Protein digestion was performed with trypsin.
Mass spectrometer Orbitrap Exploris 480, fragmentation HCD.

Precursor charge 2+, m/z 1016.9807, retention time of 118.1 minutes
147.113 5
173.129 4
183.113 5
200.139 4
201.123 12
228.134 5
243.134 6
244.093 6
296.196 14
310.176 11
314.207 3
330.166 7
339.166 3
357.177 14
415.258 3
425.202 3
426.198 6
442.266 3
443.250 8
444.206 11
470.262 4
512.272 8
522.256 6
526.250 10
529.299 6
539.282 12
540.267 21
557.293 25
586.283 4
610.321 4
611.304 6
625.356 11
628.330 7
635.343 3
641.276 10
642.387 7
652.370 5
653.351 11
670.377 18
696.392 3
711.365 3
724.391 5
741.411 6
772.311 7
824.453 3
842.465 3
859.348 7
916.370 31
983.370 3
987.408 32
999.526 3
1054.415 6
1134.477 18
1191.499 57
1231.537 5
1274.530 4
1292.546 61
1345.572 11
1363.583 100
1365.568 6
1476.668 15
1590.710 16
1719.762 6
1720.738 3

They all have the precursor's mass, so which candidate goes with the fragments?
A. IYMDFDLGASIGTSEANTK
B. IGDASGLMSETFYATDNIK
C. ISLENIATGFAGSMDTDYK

The peptide is ISLENIATGFAGSMDTDYK (C).

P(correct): 99%
Peak annotations:
* 147.11 = y1
* 173.13 = a2
* 183.11 = b2-H2O
* 200.14 = int. NI-CO
* 201.12 = b2
* 228.13 = int. NI
* 243.13 = int. LE
* 244.09 = int. EN
* 296.20 = b3-H2O
* 310.18 = y2
* 314.21 = b3
* 330.17 = int. SLE
* 339.17 = int. LEN-H2O
* 357.18 = int. LEN
* 415.26 = a4
* 425.20 = y3
* 443.25 = b4
* 444.21 = int. SLEN
* 470.26 = int. LENI
* 526.25 = y4
* 529.30 = a5
* 539.28 = b5-H2O
* 540.27 = b5-NH3
* 557.29 = b5
* 641.28 = y5
* 642.39 = a6
* 652.37 = b6-H2O
* 653.35 = b6-NH3
* 670.38 = b6
* 724.39 = b7-NH3
* 741.41 = b7
* 772.31 = y6
* 824.45 = b8-H2O
* 842.47 = b8
* 859.35 = y7
* 916.37 = y8
* 987.41 = y9
* 1134.48 = y10
* 1191.50 = y11
* 1274.53 = y12-H2O
* 1292.55 = y12
* 1345.57 = y13-H2O
* 1363.58 = y13
* 1476.67 = y14
* 1590.71 = y15
* 1719.76 = y16